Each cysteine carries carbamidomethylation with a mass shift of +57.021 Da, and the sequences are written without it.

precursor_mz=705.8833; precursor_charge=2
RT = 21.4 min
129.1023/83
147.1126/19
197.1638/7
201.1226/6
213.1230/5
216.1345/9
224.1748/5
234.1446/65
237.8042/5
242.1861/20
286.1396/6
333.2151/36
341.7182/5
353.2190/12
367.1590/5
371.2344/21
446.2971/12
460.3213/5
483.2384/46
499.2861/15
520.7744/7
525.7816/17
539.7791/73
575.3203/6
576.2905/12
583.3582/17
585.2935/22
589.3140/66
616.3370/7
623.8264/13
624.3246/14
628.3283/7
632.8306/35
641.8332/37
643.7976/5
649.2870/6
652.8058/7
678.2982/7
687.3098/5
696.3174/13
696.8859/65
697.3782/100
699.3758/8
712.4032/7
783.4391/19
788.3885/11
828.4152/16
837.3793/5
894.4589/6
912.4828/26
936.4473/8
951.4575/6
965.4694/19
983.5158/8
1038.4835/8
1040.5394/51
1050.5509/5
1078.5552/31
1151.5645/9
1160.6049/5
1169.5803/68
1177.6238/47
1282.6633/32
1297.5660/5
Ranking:
#1 KLEGAEAEHLVSK - 0.99
Formula: C61H103N17O21
Bond coverage: 12 of 12
Order not shown by the fragments: none
Fragment assignments: 147.1126 -> y1 +K, 234.1446 -> y2 +S, 333.2151 -> y3 +V, 446.2971 -> y4 +L, 583.3582 -> y5 +H, 712.4032 -> y6 +E, 783.4391 -> y7 +A, 912.4828 -> y8 +E, 983.5158 -> y9 +A, 1040.5394 -> y10 +G, 520.7744 -> y10^2, 1169.5803 -> y11 +E, 585.2935 -> y11^2, 1282.6633 -> y12 +L, 641.8332 -> y12^2, 242.1861 -> b2 +KL, 371.2344 -> b3 +E, 499.2861 -> b5 +GA, 628.3283 -> b6 +E, 699.3758 -> b7 +A, 828.4152 -> b8 +E, 965.4694 -> b9 +H, 483.2384 -> b9^2, 1078.5552 -> b10 +L, 539.7791 -> b10^2, 1177.6238 -> b11 +V, 589.3140 -> b11^2, 632.8306 -> b12^2 +S, 129.1023 -> y1-18, 216.1345 -> y2-18, 894.4589 -> y8-18, 1151.5645 -> y11-18, 576.2905 -> y11-18^2, 224.1748 -> b2-18, 353.2190 -> b3-18, 1160.6049 -> b11-17, 623.8264 -> b12-18^2, 624.3246 -> b12-17^2, 696.8859 -> precursor-18^2, 697.3782 -> precursor-17^2

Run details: The sample: run type: standard. How were the ions fragmented? By HCD. The peptides are synthetic standards.